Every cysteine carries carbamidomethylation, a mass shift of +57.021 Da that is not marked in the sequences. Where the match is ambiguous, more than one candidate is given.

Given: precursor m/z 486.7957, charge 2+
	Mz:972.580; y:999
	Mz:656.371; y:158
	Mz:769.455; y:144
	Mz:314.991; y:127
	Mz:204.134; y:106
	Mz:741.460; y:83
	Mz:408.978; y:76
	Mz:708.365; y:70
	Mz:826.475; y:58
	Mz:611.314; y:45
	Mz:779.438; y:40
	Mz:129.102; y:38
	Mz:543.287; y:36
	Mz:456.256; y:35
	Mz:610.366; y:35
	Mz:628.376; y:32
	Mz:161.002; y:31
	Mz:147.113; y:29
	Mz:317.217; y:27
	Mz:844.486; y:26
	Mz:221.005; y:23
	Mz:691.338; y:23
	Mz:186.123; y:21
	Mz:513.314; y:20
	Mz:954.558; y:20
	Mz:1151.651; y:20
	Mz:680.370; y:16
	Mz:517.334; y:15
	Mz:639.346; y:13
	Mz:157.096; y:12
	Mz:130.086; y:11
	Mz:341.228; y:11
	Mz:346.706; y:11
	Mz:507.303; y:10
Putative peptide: RLADSLIGK, 0.99
PTMs: none; Molecular formula: C42H77N13O13; Error: +0.5 ppm; Explained intensity: 75%; Protein match: Spindlin-4 (SPIN4, Q56A73); Position in protein: 113-121; Species: Homo sapiens; Precursor neutral mass: 971.577 Da; Residues whose order the peaks leave open: R1-A3
Ions assigned: 129.102 is y1-H2O, 130.086 is y1-NH3, 147.113 is y1, 186.123 is y2-H2O, 204.134 is y2, 317.217 is y3, 341.228 is b3, 456.256 is b4, 517.334 is y5, 543.287 is b5, 628.376 is a6, 639.346 is b6-NH3, 656.371 is b6, 741.460 is a7, 769.455 is b7, 826.475 is b8, 972.580 is precursor

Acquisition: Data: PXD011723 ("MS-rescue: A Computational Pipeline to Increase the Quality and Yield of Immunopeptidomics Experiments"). Species sampled: Homo sapiens. Immunopeptidomics of the Jurkat T-cell leukemia line, in which HLA class I peptides were isolated after cell lysis with different detergents at concentrations above or below their critical micelle concentration. The data serve to test a computational pipeline that refines peptide-spectrum assignment using the HLA allele binding specificities of the cell line. Conditions of this sample: strain: Jurkat; material: cells; health: T-cell acute lymphoblastic leukemia; treatment: lysis with sodium deoxycholate; dose: 0.25% (w/v); extract: HLA class I immunoprecipitation (W6/32); fraction: pooled even fractions. The samples were not digested with a protease. The mass spectrometer was Orbitrap Fusion Lumos.